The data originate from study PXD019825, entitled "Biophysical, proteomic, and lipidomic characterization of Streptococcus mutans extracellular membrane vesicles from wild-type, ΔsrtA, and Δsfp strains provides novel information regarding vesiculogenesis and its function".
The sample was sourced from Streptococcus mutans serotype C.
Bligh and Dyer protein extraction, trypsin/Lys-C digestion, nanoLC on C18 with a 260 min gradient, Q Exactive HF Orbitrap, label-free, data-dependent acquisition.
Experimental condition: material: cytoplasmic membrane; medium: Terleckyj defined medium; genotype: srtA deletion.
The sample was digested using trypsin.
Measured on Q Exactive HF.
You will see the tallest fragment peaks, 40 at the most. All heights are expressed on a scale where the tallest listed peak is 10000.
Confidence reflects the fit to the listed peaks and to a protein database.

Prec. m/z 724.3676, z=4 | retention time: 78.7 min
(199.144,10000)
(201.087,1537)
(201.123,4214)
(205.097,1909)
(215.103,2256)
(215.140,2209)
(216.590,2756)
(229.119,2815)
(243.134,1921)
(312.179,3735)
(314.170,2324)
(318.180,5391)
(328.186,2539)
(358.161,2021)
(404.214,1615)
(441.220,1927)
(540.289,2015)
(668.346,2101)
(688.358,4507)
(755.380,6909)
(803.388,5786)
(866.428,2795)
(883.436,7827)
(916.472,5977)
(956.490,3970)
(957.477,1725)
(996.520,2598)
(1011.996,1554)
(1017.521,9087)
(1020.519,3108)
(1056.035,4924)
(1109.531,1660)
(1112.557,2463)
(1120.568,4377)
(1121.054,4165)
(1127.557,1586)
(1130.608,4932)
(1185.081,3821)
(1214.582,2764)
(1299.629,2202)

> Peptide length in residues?
Residues: 25.

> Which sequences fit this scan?
VVVDLEEAQTERPTISMIQSQVEHR (0.90)

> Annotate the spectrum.
199.14 = b2 | 883.44 = y7 | 755.38 = y6 | 1056.04 = y18++ | 1120.57 = y19++ | 201.12 = int(IS) | 956.49 = y16++ | 1185.08 = y20++ | 312.18 = y2 | 1020.52 = y17++ | 229.12 = int(DL) | 866.43 = y22+++ | 1214.58 = y10 | 996.52 = y8 | 328.19 = int(VDL) | 314.17 = int(VVD) | 215.10 = int(VD) | 215.14 = int(TI) | 668.35 = y5 | 358.16 = int(DLE) | 540.29 = y4 | 441.22 = y3 | 243.13 = int(LE) | 1127.56 = y9 | 1012.00 = y17-NH3++ | 201.09 = int(EA)
Another precursor seems to contribute: FGILTLDGQVQEK (2+, m/z 724.39): 205.10 = b2 | 318.18 = b3 | 404.21 = y3 | 688.36 = y6 | 803.39 = y7 | 916.47 = y8 | 1017.52 = y9 | 1130.61 = y10